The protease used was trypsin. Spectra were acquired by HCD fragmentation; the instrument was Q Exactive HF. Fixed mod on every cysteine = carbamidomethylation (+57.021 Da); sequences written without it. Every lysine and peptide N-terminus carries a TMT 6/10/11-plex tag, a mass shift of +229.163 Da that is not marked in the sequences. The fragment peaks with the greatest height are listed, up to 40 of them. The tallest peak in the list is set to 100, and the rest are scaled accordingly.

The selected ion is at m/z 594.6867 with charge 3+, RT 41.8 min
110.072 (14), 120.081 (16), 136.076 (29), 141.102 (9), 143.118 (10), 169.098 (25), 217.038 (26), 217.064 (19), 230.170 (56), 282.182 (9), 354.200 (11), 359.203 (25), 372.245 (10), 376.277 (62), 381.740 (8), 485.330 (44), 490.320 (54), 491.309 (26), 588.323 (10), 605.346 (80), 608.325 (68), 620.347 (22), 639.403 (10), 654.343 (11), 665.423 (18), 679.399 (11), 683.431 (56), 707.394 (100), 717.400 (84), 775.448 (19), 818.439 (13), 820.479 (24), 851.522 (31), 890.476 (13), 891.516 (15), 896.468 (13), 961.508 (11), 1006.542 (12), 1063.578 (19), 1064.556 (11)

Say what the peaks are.
717.400 [y4], 376.277 [y1], 230.170 [cleaved tag], 683.431 [b5], 485.330 [b3], 851.522 [b7], 491.309 [y2], 359.203 [y4^2], 620.347 [y3], 665.423 [b5-H2O], 372.245 [b2], 282.182 [internal ALP]

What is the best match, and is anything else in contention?
* AALPTPALTPEDK, probability 99%

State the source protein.
Tyrosine-protein phosphatase non-receptor type 23 (Ptpn23, O88902), residues 365 to 377.

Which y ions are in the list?
y1, y2, y3 and y4.

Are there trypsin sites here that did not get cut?
No, none.

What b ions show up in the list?
b2, b3, b5 and b7.